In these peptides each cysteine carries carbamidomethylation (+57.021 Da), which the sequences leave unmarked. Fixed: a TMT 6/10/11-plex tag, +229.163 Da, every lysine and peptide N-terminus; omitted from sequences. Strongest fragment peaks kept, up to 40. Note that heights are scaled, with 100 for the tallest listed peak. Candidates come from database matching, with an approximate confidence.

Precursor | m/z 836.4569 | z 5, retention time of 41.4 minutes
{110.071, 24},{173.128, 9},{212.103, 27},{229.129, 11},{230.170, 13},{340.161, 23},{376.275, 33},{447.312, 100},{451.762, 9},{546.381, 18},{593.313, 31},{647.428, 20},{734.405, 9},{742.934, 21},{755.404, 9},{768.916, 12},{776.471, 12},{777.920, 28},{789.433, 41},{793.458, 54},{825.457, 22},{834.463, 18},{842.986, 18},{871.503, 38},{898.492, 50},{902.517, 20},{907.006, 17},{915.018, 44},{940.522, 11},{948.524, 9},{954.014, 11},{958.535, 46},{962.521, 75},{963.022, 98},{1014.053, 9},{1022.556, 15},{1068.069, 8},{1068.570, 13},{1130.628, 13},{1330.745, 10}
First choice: EYAPVILDVTHSLQQPNQSSGVTGGRPDLIETVAK (prob. 99%)
Share of listed intensity explained: 93%
Bond coverage: 22 of 34
Observed mass: 4177.248 Da
Explained peaks:
y2 447.312
b15++ iso1 963.022
b15++ 962.521
y13++ 793.458
b14++ 898.492
y17++ 958.535
y16++ 915.018
b5 789.433
y15++ 871.503
y1 376.275
b3 593.313
b12++ 777.920
internal PN 212.103
imm H 110.071
internal QPN 340.161
b13-H2O++ 825.457
y12++ 742.934
b6 902.517
y4 647.428
y3 546.381
y14++ 842.986
b13++ 834.463
y18++ 1022.556
tag ion 230.170
b8 1130.628
b17++ iso1 1068.570
b12-H2O++ 768.916
y5 776.471
b15-NH3++ 954.014
b10 1330.745
y18-NH3++ 1014.053
b11++ 734.405
b17++ 1068.069

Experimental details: Species: Chryseobacterium sp. P567. The proteins underwent trypsin digestion. Spectra from Orbitrap Exploris 480, fragmentation method HCD.